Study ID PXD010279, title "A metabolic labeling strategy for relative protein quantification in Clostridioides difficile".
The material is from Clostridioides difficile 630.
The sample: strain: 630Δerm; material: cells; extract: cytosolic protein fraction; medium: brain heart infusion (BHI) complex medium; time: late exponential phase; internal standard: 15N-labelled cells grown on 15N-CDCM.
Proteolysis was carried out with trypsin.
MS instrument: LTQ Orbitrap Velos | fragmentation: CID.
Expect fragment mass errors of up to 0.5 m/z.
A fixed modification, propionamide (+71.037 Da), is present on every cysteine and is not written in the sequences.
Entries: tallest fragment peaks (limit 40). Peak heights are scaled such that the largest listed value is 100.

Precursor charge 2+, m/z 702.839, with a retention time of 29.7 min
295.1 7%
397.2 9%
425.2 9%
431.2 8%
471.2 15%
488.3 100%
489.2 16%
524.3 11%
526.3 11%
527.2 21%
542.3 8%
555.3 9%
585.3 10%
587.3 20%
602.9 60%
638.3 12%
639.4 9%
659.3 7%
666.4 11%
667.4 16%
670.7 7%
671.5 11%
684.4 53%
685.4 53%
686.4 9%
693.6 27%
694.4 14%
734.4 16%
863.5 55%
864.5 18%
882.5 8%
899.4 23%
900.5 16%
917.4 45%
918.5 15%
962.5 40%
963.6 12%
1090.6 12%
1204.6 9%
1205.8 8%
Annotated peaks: y(4) = 488.3, y(5) = 587.3, y(6) = 734.4, y(7) = 863.5, y(8) = 962.5, y(10) = 1090.6, y(11) = 1204.6, y(11)++ = 602.9, b(6) = 542.3, b(7) = 671.5, b(9) = 917.4, y(4)-NH3 = 471.2, b(5)-H2O = 425.2, b(6)-H2O = 524.3, b(9)-H2O = 899.4, y(4) isotope = 489.2, y(7) isotope = 864.5, b(9) isotope = 918.5, y(8) isotope = 963.6, y(11) isotope = 1205.8
Top candidate: TVNGAVEM[Oxidation]VPESR 0.90
Molecular formula: C57H97N17O22S | Intensity explained: 61% | Protein: DNA-directed RNA polymerase subunit beta (rpoB, Q18CF1) | Position in protein: 616-628 | Measured neutral mass: 1403.663 Da | Order not fixed by the main ion series: T1-V2, G4-A5, P10-R13